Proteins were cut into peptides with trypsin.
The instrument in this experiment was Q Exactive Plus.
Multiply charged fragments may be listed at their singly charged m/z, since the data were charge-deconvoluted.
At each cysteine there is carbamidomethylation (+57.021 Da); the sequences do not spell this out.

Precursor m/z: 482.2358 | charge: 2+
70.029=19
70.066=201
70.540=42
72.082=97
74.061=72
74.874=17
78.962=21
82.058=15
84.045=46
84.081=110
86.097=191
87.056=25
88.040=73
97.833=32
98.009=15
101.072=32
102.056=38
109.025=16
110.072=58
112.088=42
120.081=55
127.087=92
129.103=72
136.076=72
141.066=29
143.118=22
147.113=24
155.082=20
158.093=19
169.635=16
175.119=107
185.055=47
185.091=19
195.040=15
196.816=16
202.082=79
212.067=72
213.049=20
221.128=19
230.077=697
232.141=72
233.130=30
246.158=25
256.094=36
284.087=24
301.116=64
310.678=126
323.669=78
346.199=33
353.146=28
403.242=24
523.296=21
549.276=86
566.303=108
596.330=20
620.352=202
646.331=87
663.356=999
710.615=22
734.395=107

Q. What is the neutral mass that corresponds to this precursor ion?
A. That works out to 962.457 Da: (m/z − 1.00728) × 2.

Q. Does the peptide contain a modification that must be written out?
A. Yes, the peptide bears carbamylation on K6.

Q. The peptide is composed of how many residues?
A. 8 amino acid residues.

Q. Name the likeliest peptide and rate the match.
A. DNAPYK[+43.0058]GR [0.90]

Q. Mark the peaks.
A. 663.356 -> y5; 230.077 -> b2; 70.066 -> P immonium; 566.303 -> y4; 175.119 -> y1; 734.395 -> y6; 646.331 -> y5-NH3; 549.276 -> y4-NH3; 202.082 -> a2; 323.669 -> y5-NH3++; 88.040 -> a1; 212.067 -> b2-H2O; 136.076 -> Y immonium; 232.141 -> y2; 301.116 -> b3; 112.088 -> R-NH3 immonium; 87.056 -> N immonium; 403.242 -> y3; 284.087 -> b3-NH3; 213.049 -> b2-NH3; 158.093 -> y1-NH3

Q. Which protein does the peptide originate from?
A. Elongation factor 4 (lepA, Q9I5G8), residues 505 to 512.

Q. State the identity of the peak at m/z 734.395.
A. Peak m/z 734.395 -> y6: the last 6 residues (APYKGR), charge 1+.

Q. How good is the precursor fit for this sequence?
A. Theoretical m/z = 482.2358, thus error = +0.1 ppm.

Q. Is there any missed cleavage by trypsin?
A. None were missed.